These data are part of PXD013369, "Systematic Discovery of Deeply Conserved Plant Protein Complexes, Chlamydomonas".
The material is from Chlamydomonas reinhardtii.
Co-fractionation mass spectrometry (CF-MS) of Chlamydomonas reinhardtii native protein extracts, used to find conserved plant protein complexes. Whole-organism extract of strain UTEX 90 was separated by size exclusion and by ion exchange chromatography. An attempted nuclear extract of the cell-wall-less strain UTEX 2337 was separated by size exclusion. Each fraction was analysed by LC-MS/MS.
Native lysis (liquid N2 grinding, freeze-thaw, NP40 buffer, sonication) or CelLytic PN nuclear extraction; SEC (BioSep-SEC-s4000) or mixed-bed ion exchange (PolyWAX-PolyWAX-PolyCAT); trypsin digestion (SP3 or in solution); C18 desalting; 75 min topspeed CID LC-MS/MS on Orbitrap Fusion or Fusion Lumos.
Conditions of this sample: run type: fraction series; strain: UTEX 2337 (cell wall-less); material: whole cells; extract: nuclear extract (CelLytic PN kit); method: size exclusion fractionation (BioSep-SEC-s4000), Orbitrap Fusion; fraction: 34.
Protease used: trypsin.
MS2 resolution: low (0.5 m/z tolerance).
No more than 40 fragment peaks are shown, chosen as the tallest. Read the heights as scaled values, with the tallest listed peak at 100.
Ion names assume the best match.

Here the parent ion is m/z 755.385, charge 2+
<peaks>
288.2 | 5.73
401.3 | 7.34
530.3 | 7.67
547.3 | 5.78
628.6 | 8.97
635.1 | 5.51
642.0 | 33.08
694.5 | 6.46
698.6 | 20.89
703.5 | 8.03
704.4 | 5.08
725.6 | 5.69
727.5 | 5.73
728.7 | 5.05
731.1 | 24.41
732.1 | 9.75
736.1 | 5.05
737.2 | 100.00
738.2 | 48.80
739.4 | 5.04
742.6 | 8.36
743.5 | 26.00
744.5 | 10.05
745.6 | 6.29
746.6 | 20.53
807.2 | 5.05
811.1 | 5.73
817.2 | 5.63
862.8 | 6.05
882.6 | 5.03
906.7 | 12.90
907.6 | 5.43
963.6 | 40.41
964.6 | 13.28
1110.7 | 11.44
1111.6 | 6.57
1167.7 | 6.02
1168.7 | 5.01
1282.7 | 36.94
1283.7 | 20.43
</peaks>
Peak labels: [(288.2, "y2+ +LR"), (401.3, "y3+ +I"), (628.6, "y5+ +NL"), (743.5, "y6+ +D"), (906.7, "y7+ +Y"), (963.6, "y8+ +G"), (1110.7, "y9+ +F"), (1167.7, "y10+ +G"), (1282.7, "y11+ +N(deam)"), (642.0, "y11++"), (698.6, "y12++ +L"), (547.3, "b5+"), (882.6, "b8+ +GYD"), (725.6, "y6-H2O+"), (530.3, "b5-NH3+"), (739.4, "a7+"), (746.6, "prec-H2O++"), (744.5, "y6+ isotope"), (907.6, "y7+ isotope"), (964.6, "y8+ isotope"), (1111.6, "y9+ isotope"), (1168.7, "y10+ isotope"), (1283.7, "y11+ isotope")]
Best candidate: NLN(deam)GFGYDNLILR - 0.95
Monoisotopic mass: 1508.7623 Da; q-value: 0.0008; Observed mass: 1508.755 Da; Residues whose order the peaks leave open: N9-L10, L12-R13